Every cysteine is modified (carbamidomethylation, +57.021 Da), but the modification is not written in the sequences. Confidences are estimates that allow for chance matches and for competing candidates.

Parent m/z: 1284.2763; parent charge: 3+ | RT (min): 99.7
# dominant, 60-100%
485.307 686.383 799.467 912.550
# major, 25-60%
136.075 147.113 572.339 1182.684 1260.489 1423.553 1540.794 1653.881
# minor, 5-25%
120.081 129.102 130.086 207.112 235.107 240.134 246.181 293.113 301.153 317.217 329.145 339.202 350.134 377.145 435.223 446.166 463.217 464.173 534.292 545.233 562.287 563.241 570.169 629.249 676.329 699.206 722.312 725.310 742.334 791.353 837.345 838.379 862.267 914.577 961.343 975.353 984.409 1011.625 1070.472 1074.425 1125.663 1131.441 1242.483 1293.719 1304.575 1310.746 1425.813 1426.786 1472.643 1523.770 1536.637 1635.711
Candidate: YEGLVCDFM[+15.9949]EYLVSFGGDVLDDQGNVIINSPAAVK [confident]
PTMs: oxidation on M9
Chemical formula: C171H260N40O57S2
Monoisotopic mass: 3849.8117 Da
Precursor mass error: -1.2 ppm
Matched intensity: 80%
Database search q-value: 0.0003
Protein match: Carbohydrate ABC transporter substrate-binding protein, CUT1 family (Ferpe_0504, H9UAU9)
Position in protein: 186-220
Protein's organism: Fervidobacterium pennivorans
Measured neutral mass: 3849.807 Da
Assignments: {"147.113": "y1+", "246.181": "y2+", "317.217": "y3+", "485.307": "y5+", "572.339": "y6+", "686.383": "y7+", "799.467": "y8+", "912.550": "y9+", "1011.625": "y10+", "1125.663": "y11+", "1182.684": "y12+", "1310.746": "y13+", "1540.794": "y15+", "1653.881": "y16+", "293.113": "b2+", "350.134": "b3+", "463.217": "b4+", "562.287": "b5+", "722.312": "b6+", "837.345": "b7+", "984.409": "b8+", "1131.441": "b9+", "1260.489": "b10+", "1423.553": "b11+", "1536.637": "b12+", "1635.711": "b13+", "129.102": "y1-H2O+", "130.086": "y1-NH3+", "1293.719": "y13-NH3+", "1523.770": "y15-NH3+", "1242.483": "b10-H2O+", "1472.643": "b12-CH4SO+", "435.223": "a4+", "534.292": "a5+", "207.112": "int. SF-CO", "235.107": "int. SF", "240.134": "int. PAA", "329.145": "int. GGDV", "339.202": "int. PAAV", "377.145": "int. FGGD", "570.169": "int. CDFM[+15.9949]", "120.081": "imm(F)", "136.075": "imm(Y)"}

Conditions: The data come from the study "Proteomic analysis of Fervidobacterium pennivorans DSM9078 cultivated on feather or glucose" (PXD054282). Species of origin: Fervidobacterium pennivorans DSM 9078. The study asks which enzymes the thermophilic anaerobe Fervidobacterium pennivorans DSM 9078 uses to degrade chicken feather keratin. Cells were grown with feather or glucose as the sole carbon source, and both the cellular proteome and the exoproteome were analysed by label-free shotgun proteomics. Proteins were cut into peptides with trypsin. The instrument in this experiment was Orbitrap Exploris 480.